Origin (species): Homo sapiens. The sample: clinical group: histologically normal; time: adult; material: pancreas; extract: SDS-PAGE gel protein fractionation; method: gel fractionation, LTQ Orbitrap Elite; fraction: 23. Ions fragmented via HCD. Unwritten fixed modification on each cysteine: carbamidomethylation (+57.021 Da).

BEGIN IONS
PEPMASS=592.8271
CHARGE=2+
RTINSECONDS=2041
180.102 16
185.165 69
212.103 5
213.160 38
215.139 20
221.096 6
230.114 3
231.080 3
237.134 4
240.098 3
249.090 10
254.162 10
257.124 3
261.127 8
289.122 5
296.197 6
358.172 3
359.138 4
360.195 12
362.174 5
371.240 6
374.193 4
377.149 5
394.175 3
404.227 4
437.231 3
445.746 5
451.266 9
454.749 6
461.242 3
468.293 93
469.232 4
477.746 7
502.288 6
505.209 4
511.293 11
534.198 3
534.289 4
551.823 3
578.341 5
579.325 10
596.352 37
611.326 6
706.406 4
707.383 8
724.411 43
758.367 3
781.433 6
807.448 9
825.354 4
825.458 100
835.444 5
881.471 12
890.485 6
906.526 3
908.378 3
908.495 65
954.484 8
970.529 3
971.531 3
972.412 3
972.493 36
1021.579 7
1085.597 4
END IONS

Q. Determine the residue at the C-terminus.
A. Residue: valine (V).

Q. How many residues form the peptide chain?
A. Peptide length = 10 residues.

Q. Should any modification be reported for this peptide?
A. Yes. What should be reported: oxidation on M3.

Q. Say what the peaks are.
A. y2 +PV at 215.139 | y3 +R at 371.240 | y4 +P at 468.293 | y5 +Q at 596.352 | y6 +Q at 724.411 | y7 +T at 825.458 | y8 +M(ox) at 972.493 | b2 +VL at 213.160 | b3 +M(ox) at 360.195 | b4 +T at 461.242 | b9²⁺ at 534.289 | y4-NH3 at 451.266 | y5-NH3 at 579.325 | y6-NH3 at 707.383 | y7-H2O at 807.448 | y7-H2O²⁺ at 404.227 | y8-CH4SO at 908.495 | y8-H2O at 954.484 | y8-H2O²⁺ at 477.746 | y9-CH4SO at 1021.579 | b3-CH4SO at 296.197 | a2 at 185.165 | TQ-H2O internal at 212.103 | M(ox)T-CO internal at 221.096 | TQ internal at 230.114 | M(ox)T-H2O internal at 231.080 | M(ox)T internal at 249.090 | PR internal at 254.162 | QQ internal at 257.124 | LM(ox) internal at 261.127 | TQQ internal at 358.172 | M(ox)TQ-H2O internal at 359.138 | LM(ox)T internal at 362.174 | M(ox)TQ internal at 377.149 | M(ox)TQQ internal at 505.209

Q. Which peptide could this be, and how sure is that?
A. VLM(ox)TQQPRPV
How sure: 0.99